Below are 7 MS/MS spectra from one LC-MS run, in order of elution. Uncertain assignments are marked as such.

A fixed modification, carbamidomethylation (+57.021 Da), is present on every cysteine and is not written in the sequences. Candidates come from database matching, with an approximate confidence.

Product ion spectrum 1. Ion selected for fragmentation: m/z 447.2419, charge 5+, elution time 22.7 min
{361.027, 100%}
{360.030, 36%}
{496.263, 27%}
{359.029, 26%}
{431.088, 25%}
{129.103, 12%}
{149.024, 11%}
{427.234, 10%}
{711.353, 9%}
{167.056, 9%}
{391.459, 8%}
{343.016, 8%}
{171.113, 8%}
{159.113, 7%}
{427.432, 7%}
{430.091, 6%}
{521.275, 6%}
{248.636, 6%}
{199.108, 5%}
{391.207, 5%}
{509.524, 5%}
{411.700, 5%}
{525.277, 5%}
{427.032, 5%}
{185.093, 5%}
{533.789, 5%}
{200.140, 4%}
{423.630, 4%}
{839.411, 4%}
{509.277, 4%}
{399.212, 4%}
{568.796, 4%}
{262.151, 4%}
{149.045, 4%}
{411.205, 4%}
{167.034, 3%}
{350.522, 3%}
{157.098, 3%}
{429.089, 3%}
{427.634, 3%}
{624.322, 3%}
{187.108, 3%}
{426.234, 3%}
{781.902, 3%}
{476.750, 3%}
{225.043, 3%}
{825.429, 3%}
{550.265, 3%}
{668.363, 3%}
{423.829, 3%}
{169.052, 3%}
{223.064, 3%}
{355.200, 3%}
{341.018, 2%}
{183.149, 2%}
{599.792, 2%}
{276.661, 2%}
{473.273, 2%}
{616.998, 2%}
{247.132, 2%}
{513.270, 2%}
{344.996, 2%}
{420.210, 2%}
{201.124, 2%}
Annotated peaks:
y2	262.151
y3	399.212
y4	496.263
y4++	248.636
y5	624.322
y6	711.353
y7	839.411
y7++	420.210
y8++	476.750
y9++	525.277
y9+++	350.522
y10++	568.796
y12++	668.363
y14+++	521.275
y20^5	427.032
b2	199.108
y7-H2O++	411.205
y7-NH3++	411.700
a2	171.113
int PSVA	355.200
int PEAK	426.234
int PEAKS	513.270
y20^5 iso1	427.234
y20^5 iso2	427.432
y20^5 iso3	427.634
Candidate peptides:
- TPSVAKSPEAKSPLQSQPHSR - confident
Monoisotopic mass: 2231.1658 Da
Explained intensity: 29%
Order not shown by the fragments: S3-S7, P8-E9, A10-K11, S20-R21

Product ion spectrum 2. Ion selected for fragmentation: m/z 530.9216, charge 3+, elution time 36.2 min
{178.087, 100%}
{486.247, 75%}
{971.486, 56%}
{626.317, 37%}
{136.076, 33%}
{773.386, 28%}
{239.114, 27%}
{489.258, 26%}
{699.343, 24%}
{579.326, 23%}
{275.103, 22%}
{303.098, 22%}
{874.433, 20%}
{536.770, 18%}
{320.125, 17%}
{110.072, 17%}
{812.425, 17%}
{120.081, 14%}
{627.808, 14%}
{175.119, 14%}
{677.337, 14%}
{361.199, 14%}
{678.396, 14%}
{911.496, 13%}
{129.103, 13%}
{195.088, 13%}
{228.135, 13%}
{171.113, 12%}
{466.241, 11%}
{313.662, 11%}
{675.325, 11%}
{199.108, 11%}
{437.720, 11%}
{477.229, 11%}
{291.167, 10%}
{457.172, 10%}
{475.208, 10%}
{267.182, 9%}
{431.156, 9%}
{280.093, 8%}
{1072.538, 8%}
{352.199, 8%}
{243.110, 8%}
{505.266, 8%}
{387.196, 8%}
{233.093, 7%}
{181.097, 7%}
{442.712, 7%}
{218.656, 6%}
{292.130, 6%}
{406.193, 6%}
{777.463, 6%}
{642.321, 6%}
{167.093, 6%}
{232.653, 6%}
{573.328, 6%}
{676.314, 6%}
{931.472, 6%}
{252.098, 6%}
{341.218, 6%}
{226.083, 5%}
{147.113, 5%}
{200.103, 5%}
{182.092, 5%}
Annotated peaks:
y1	175.119
y2	361.199
y3	489.258
y4	626.317
y4++	313.662
y5	773.386
y5++	387.196
y6	874.433
y6++	437.720
y7	971.486
y7++	486.247
y8	1072.538
y8++	536.770
b2	320.125
y10-NH3++	627.808
b2-NH3	303.098
b3-NH3	431.156
a1	178.087
a2	292.130
int TP-CO	171.113
int TP-H2O	181.097
int TP	199.108
int QA	200.103
int NQ	243.110
immonium H	110.072
immonium F	120.081
immonium Y	136.076
Candidate peptides:
- (ac)-YNQATPTFHQWR - confident
Monoisotopic mass: 1589.7375 Da
Explained intensity: 61%
Order not shown by the fragments: Y1-N2, Q3-A4

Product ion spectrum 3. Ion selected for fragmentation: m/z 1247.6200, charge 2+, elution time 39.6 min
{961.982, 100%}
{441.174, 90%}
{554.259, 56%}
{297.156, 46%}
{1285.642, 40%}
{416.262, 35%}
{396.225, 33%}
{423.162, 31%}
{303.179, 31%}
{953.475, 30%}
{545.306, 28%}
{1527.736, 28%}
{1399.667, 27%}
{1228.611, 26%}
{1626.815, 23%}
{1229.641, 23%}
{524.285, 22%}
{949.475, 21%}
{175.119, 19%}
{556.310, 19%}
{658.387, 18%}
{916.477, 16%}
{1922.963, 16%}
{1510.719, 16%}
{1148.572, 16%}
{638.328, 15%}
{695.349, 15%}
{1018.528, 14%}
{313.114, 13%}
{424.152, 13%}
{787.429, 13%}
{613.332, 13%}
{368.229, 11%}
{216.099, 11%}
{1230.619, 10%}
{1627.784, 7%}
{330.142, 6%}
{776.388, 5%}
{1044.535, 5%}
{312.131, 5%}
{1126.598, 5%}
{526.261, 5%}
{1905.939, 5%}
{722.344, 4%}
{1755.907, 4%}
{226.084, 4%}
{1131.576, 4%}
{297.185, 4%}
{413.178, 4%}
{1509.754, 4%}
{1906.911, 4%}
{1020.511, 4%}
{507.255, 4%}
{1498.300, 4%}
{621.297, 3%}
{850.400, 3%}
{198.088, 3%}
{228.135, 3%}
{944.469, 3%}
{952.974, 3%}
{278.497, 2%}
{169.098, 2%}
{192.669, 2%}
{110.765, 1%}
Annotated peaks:
y1	175.119
y2	303.179
y3	416.262
y4	545.306
y5	658.387
y6	787.429
y7	916.477
y8	1044.535
y9	1131.576
y10	1228.611
y11	1285.642
y13	1527.736
y14	1626.815
y17	1922.963
y17++	961.982
y18++	1018.528
b3	330.142
y13-NH3	1510.719
y17-NH3	1905.939
y17-H2O++	952.974
y17-NH3++	953.475
b2-NH3	226.084
b3-H2O	312.131
b3-NH3	313.114
b4-H2O	441.174
b5-H2O	554.259
b7-H2O	722.344
b8-H2O	850.400
b9-H2O	949.475
int PA	169.098
int SQ-H2O	198.088
int SQ	216.099
int QV	228.135
int PAQ	297.156
int PAQV	396.225
int PAQVQ	524.285
int PAQVQN	638.328
Candidate peptides:
- QNSQ(deam)LPAQVQNGPSQEELEIQR - leaning
- QNSQLPAQVQNGPSQEELEIQR as its M+1 isotope - doubtful
- Q(deam)NSQLPAQVQNGPSQEELEIQR - doubtful

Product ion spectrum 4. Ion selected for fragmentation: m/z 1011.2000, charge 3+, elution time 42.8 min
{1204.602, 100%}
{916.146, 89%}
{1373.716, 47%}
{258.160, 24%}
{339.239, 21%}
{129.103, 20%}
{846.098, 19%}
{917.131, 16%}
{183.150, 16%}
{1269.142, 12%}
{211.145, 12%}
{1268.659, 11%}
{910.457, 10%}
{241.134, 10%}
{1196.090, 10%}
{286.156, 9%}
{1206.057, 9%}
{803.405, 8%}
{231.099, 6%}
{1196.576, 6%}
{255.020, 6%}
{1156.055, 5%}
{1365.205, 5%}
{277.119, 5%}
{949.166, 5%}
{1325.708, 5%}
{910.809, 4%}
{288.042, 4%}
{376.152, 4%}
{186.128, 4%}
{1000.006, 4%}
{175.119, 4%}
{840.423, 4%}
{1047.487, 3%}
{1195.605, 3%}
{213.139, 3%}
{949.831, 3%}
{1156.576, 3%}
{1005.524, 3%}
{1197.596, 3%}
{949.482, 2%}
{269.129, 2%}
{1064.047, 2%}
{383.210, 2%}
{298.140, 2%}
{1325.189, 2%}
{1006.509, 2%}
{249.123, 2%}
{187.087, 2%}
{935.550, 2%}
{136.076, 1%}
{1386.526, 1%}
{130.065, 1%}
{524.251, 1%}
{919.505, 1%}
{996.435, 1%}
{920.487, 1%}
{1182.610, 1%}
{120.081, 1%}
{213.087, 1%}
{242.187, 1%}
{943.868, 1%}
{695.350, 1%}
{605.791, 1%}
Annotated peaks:
y1	175.119
y6	695.350
y9	1047.487
y9++	524.251
y10++	605.791
y21++	1204.602
y22++	1268.659
y23++	1325.189
y24++	1373.716
y24+++	916.146
y25+++	949.166
b2	286.156
b3	383.210
b12	1325.708
y21-H2O++	1195.605
y21-NH3++	1196.090
y24-NH3++	1365.205
a2	258.160
parent-NH3+++	1005.524
int PI-CO	183.150
int PI	211.145
int IK	242.187
int TF	249.123
int PIK	339.239
immonium F	120.081
immonium Y	136.076
Candidate peptides:
- WVPIKPGQQGFSRINIYHNTASNTFR - fairly confident
Monoisotopic mass: 3030.5577 Da
Explained intensity: 66%
Order not shown by the fragments: P6-S12, R13-I16, H18-T20, A21-F25

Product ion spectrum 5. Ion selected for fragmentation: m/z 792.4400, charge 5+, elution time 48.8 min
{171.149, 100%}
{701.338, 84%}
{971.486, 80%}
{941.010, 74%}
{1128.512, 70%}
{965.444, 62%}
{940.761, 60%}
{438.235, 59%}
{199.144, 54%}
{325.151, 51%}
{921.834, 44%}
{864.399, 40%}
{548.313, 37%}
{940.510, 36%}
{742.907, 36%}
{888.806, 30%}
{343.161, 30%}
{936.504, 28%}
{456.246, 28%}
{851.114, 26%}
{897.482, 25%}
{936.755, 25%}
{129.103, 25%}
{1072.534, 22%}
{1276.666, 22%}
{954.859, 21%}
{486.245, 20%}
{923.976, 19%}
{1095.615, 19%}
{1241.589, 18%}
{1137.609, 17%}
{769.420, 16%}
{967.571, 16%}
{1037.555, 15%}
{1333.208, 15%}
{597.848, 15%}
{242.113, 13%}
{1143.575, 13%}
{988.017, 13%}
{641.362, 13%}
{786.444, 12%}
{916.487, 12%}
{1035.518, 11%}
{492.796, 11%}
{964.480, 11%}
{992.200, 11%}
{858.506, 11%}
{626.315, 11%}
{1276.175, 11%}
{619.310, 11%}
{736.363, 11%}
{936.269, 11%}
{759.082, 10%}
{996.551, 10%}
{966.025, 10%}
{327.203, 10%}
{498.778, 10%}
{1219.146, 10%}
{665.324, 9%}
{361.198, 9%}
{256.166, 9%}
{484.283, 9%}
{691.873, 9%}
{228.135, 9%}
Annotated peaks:
y2	361.198
y4	626.315
y7	971.486
y7++	486.245
y8	1072.534
y9	1143.575
y15++	923.976
y16++	988.017
y17++	1037.555
y19++	1137.609
y20++	1219.146
y21++	1276.175
y21+++	851.114
y22+++	888.806
y23+++	921.834
y24+++	954.859
b2	199.144
b3	256.166
b9	967.571
b9++	484.283
b10	1095.615
b10++	548.313
b11++	597.848
a2	171.149
int QVV	327.203
y21++ iso1	1276.666
Candidate peptides:
- VVGVKLQDQQVVINYSIVKGLKYNQATPTFHQWR as its M+1 isotope - leaning
- VVGVKLQDQQVVIN(deam)YSIVKGLKYNQATPTFHQWR - doubtful

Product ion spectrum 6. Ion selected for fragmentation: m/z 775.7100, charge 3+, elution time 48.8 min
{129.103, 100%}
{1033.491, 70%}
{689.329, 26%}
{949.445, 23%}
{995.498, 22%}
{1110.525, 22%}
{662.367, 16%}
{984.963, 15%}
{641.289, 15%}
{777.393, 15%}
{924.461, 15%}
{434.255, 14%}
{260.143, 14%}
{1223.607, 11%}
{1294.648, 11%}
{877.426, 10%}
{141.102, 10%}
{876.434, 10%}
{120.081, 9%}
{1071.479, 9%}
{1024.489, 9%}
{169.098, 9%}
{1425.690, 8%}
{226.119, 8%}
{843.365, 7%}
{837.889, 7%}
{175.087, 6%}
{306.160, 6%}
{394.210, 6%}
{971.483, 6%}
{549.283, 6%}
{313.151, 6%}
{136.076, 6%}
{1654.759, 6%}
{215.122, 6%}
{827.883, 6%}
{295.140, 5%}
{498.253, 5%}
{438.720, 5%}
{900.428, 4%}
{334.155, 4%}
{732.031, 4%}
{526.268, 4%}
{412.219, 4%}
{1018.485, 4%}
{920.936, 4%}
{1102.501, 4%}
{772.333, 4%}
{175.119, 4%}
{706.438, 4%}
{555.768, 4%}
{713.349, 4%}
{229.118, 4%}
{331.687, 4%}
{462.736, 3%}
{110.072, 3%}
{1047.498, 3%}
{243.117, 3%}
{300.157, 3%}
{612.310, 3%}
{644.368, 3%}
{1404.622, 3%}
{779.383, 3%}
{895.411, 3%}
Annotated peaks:
y3	434.255
y4	549.283
y5	662.367
y5++	331.687
y6	777.393
y7	924.461
y7++	462.736
y8	995.498
y8++	498.253
y9	1110.525
y9++	555.768
y10	1223.607
y10++	612.310
y11	1294.648
y12	1425.690
y12++	713.349
y14	1654.759
y14++	827.883
y15++	877.426
y16++	920.936
y17++	949.445
y18++	984.963
y19++	1033.491
y19+++	689.329
y20+++	732.031
b2	260.143
b9	900.428
b11	1102.501
b19++	1024.489
y1-H2O	129.103
b2-NH3	243.117
int PA-CO	141.102
int PA	169.098
int PAG	226.119
int LD	229.118
int ALD	300.157
int PAGS	313.151
int PAGSV	412.219
immonium F	120.081
Candidate peptides:
- MKPAGSVNDMALDAFDLDRMK - confident
Monoisotopic mass: 2324.0963 Da
Explained intensity: 79%
Order not shown by the fragments: N8-D9, M20-K21

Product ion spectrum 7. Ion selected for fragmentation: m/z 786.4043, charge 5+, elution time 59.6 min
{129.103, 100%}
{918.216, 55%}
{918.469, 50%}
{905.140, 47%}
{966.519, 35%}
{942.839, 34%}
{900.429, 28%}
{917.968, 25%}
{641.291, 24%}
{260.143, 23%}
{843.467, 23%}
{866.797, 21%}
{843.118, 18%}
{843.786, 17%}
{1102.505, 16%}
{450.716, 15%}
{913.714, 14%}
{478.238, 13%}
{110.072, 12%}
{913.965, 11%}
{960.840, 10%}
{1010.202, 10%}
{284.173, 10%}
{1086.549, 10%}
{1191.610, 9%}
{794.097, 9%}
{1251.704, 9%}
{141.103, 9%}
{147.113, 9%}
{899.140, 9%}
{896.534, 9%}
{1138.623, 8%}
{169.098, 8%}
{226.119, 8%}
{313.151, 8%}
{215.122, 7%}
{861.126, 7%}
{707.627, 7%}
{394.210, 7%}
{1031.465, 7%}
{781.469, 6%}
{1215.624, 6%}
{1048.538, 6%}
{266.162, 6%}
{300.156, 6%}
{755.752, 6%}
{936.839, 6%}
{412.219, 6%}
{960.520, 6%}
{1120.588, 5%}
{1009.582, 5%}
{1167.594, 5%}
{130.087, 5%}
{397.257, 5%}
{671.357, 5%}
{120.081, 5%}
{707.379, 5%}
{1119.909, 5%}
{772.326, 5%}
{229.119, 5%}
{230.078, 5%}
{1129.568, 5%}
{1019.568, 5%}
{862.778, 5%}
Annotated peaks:
y1	147.113
y2	284.173
y3	397.257
y6	781.469
y8	1009.582
y9	1138.623
y10	1251.704
y18+++	755.752
y19+++	794.097
y20+++	843.118
y21+++	866.797
y22+++	905.140
y23+++	942.839
y24+++	966.519
y25+++	1010.202
y26+++	1048.538
y27+++	1086.549
y30+++	1167.594
b2	260.143
b7	671.357
b9	900.429
b9++	450.716
b10	1031.465
b11	1102.505
y1-H2O	129.103
y1-NH3	130.087
y2-H2O	266.162
int PA-CO	141.103
int PA	169.098
int PAG	226.119
int LD	229.119
int ND	230.078
int ALD	300.156
int PAGS	313.151
int PAGSV	412.219
immonium H	110.072
immonium F	120.081
Candidate peptides:
- MKPAGSVNDMALDAFDLDRMKQEILEEVVRELHK - confident
Monoisotopic mass: 3926.9693 Da
Explained intensity: 60%
Order not shown by the fragments: M1-K2, P3-A4, G5-V7, L17-I24, E27-V28, V29-E31

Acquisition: The sample was prepared from Homo sapiens. Proteins were subjected to digestion with trypsin. Note that fragmentation was by HCD.